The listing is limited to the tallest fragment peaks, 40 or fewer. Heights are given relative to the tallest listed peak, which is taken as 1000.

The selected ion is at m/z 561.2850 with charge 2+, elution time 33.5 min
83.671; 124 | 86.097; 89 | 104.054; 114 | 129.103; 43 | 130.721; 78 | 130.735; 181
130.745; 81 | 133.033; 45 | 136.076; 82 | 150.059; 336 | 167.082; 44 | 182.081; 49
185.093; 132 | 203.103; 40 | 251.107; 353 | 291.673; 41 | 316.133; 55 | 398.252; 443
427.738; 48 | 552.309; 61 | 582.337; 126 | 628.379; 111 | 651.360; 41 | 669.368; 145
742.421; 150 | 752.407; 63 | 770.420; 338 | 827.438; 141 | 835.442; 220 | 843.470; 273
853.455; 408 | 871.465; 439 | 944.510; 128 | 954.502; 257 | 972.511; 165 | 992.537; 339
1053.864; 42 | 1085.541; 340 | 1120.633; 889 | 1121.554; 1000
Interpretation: RLQPSSTTTM
Confidence: high, 99%
Lower-ranked matches: n/a
Formula: C45H80N14O17S; Mass error: +0.7 ppm; Bond coverage: 6 of 9; Source protein: Diamine oxidase [copper-containing] (AOC1, P19801); Protein positions: 55-64; Taxon: Homo sapiens
Peak identities:
150.06	y1
251.11	y2
398.25	b3
582.34	b5
291.67	b5^2+
669.37	b6
770.42	b7
871.47	b8
972.51	b9
651.36	b6-H2O
752.41	b7-H2O
853.46	b8-H2O
954.50	b9-H2O
742.42	a7
843.47	a8
167.08	int(PS-H2O)
185.09	int(PS)
203.10	int(TT)
86.10	L/I immonium
104.05	M immonium

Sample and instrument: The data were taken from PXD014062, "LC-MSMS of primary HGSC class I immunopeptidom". Organism: Homo sapiens. Tumor homogenized in CHAPS lysis buffer; MHC class I peptides immunoprecipitated with W6/32 antibody beads, dried; nano-LC C18 56-min gradient on Q Exactive HF, data-dependent top-20 MS/MS. Note that the peptides were measured with no protease digestion. Measured on Q Exactive HF.